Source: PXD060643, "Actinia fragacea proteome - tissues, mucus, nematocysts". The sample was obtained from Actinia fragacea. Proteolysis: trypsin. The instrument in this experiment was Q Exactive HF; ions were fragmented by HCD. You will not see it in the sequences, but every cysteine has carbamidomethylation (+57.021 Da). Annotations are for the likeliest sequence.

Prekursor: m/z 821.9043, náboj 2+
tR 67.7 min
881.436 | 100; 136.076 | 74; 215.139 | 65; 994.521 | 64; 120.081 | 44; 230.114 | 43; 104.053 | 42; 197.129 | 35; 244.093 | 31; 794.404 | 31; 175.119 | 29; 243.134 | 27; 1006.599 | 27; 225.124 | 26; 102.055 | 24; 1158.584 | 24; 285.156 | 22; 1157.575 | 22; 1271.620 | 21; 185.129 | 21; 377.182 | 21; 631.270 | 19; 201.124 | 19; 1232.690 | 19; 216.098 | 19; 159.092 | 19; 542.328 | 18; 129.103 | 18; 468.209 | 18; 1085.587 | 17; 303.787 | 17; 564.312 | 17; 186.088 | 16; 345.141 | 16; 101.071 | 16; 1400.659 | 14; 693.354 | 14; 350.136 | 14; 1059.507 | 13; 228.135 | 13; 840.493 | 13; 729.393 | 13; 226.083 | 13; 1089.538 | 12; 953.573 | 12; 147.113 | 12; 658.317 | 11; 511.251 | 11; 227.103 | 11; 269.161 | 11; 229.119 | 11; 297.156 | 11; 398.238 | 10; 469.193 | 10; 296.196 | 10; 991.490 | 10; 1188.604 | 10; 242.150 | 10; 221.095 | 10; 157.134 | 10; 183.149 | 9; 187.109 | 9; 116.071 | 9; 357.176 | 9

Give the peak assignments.
102.055  a1
120.081  F immonium
136.076  Y immonium
175.119  y1
201.124  internal LS
215.139  a2
216.098  internal EN-CO
225.124  b2-H2O
226.083  internal EN-H2O
243.134  b2
244.093  internal EN
357.176  internal LEN
468.209  b4-H2O
469.193  b4-NH3
564.312  y4
631.270  b5-H2O
693.354  y5
794.404  y6
881.436  y7
994.521  y8
1157.575  y9
1158.584  y9 13C
1271.620  y10
1400.659  y11

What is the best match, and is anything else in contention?
ELENYLSTEFLER
Match confidence: 99%

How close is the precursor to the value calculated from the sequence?
Theory gives m/z 821.9016; the error is then +3.3 ppm.

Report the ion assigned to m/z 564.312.
The ion observed at m/z 564.312 is y4. It represents the last 4 residues (FLER), charge 1+.